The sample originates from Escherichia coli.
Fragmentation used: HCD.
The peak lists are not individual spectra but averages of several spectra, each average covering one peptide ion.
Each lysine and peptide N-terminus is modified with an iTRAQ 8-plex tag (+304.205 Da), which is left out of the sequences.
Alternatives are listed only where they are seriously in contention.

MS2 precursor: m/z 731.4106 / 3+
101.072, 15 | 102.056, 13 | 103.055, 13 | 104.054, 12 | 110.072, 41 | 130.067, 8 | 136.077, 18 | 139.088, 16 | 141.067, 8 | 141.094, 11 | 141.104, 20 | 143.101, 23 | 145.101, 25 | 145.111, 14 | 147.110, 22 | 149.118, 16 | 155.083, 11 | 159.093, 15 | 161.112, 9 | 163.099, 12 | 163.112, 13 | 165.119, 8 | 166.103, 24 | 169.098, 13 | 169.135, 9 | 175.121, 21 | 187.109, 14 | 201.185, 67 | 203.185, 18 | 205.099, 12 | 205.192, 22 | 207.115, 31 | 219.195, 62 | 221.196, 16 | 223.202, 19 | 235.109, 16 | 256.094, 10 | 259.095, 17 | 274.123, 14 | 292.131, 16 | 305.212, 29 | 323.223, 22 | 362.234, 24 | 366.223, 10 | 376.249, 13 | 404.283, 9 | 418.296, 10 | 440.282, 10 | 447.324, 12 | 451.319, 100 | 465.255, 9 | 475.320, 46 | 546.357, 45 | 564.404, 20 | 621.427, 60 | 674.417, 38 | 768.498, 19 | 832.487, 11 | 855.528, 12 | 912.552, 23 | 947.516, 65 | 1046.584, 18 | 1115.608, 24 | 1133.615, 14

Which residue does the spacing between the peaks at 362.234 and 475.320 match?
The gap equals 113.086 and corresponds to leucine or isoleucine (L/I), which has a residue mass of 113.084.

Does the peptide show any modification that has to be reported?
No, none.

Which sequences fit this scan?
GLAQGTDVSFGSFGLK
Chance of being right: 0.99

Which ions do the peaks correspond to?
Imm-Q	101.072
internal-SFG-18	274.123
internal-SFG	292.131
tag ion	305.212
b1	362.234
a2	447.324
y1	451.319
b2	475.320
b3	546.357
y2	564.404
y3	621.427
b4	674.417
y4	768.498
b6	832.487
y5	855.528
y6	912.552
b7	947.516
b8	1046.584
b9-18	1115.608
b9	1133.615

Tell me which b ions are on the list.
b1, b2, b3, b4, b6, b7, b8 and b9.

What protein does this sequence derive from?
Large ribosomal subunit protein uL16 (rplP, P0ADY7), residues 19 to 34.